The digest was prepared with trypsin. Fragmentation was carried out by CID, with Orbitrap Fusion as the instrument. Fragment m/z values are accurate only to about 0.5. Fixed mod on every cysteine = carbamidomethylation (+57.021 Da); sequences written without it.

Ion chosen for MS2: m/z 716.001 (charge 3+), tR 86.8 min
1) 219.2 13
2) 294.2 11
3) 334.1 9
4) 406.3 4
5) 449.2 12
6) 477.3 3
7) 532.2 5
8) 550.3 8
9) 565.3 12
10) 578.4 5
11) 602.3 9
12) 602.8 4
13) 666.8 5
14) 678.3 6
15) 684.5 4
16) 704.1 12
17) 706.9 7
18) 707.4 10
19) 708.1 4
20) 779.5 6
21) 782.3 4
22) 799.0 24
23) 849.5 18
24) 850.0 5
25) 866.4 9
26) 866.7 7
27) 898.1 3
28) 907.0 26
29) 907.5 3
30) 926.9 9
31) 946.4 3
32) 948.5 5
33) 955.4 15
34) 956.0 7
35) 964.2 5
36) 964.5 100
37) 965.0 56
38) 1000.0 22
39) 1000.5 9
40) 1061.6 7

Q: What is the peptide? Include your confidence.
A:
  FADDTYTESHISTIGVDFK 99%

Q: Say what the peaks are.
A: 294.2 = y2 | 565.3 = y5 | 678.3 = y6 | 779.5 = y7 | 866.4 = y8 | 602.3 = y11(2+) | 666.8 = y12(2+) | 799.0 = y14(2+) | 907.0 = y16(2+) | 964.5 = y17(2+) | 1000.0 = y18(2+) | 219.2 = b2 | 334.1 = b3 | 449.2 = b4 | 550.3 = b5 | 684.5 = b12(2+) | 926.9 = b17(2+) | 898.1 = y16-H2O(2+) | 955.4 = y17-H2O(2+) | 532.2 = b5-H2O | 849.5 = y15(2+) or y8-NH3

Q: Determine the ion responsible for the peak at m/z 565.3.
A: The ion y5 gives the peak at m/z 565.3; it corresponds to the last 5 residues (GVDFK), charge 1+.

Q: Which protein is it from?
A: Uncharacterized protein (AB1Y20_011051, A0AB34IKP1), residues 64 to 82.